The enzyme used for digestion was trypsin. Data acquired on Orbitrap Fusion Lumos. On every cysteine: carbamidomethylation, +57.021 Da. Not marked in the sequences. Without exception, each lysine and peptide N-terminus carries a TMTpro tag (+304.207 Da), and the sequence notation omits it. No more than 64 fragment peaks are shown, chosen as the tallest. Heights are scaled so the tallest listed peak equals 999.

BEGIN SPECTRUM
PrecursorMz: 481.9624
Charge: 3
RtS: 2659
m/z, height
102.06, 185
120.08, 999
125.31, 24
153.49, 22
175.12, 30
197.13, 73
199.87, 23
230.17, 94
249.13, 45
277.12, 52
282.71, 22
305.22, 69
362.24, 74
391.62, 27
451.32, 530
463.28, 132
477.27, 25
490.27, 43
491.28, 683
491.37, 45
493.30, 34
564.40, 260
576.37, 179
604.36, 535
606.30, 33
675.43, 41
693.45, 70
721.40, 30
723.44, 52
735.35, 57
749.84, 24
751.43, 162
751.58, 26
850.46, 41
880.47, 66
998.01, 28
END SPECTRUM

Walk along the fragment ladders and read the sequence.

From precursor m/z 481.9624 and charge 3+, the neutral mass comes to 1442.865 Da.

Reading from the C-terminal end, the y series starts at water plus a proton (19.018):
y1 451.32: +432.30 = K(+304.21)
y2 564.40: +113.08 = L/I
y3 693.45: +129.05 = E
Between the last y ion and the whole peptide (MH+): 750.42 = a stretch of undetermined residues

Reading from the N-terminal end, the b series starts at a proton (1.007):
b1 362.24: +361.23 = G with the terminal +304.21
b2 491.28: +129.04 = E
b3 604.36: +113.08 = L/I
b4 751.43: +147.07 = F
b5 880.47: +129.04 = E
The last b ion falls 545.39 short of MH+ minus water, which corresponds to possibly K(+304.21) + L/I (order not shown)

The matched peptide is GEIFELK, calculated mass 1442.863 Da. The mass differences alone cannot distinguish L from I.

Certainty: high
Peak assignments:
ion	m/z
Imm-F	120.08
b2	491.28
b3	604.36
y1	451.32
y2	564.40
Imm-E	102.06
a3	576.37
b4	751.43
a2	463.28
b1	362.24
y3	693.45
whole tag	305.22
b5	880.47
a4	723.44
int FE	277.12
int FE-28	249.13
y2^2+	282.71